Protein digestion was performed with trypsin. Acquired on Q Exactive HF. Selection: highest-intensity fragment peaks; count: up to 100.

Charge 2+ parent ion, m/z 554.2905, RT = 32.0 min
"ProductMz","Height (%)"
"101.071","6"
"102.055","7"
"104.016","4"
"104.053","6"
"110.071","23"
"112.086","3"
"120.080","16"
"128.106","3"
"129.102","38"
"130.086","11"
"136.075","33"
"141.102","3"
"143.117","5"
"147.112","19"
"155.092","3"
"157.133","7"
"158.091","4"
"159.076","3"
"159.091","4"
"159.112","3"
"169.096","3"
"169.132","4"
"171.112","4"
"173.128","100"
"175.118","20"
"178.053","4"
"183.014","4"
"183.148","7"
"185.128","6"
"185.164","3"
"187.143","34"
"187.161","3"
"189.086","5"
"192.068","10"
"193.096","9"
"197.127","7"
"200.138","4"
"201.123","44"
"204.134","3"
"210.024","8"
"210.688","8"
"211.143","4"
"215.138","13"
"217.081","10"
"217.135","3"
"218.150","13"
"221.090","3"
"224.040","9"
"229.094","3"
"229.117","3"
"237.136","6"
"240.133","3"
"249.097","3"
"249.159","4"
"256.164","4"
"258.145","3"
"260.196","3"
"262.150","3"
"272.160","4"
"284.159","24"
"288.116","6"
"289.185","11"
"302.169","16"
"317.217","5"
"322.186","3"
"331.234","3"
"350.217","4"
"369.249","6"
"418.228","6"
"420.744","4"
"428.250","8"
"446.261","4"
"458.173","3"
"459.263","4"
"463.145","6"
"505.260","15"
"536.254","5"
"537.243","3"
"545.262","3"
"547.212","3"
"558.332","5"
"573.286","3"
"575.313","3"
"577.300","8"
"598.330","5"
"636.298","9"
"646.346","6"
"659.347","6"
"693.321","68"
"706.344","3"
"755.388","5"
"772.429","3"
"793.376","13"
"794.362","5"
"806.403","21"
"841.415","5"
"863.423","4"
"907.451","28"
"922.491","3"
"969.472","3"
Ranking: {"SLTLGMSEAAK": 0.99}
Calculated monoisotopic mass: 1106.5642 Da
Precursor mass error: +2.1 ppm
Explained intensity: 57%
Backbone bonds with an ion: 9 of 10
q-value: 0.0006
Neutral mass: 1106.566 Da
Order not fixed by the main ion series: S1-L2
Fragment matches: {"a2": 173.128, "y7": 693.321, "b2": 201.123, "y1-H2O": 129.102, "int LT-CO": 187.143, "y9": 907.451, "b3-H2O": 284.159, "y8": 806.403, "y1": 147.112, "b3": 302.169, "y5": 505.260, "int LT": 215.138, "y2": 218.150, "y1-NH3": 130.086, "y3": 289.185, "int SE": 217.081, "y6": 636.298, "immonium E": 102.055, "int LT-H2O": 197.127, "int SEA": 288.116, "immonium M": 104.053, "y4": 418.228, "int LG-CO": 143.117, "int SE-CO": 189.086, "y3-NH3": 272.160, "y2-H2O": 200.138, "int LG": 171.112}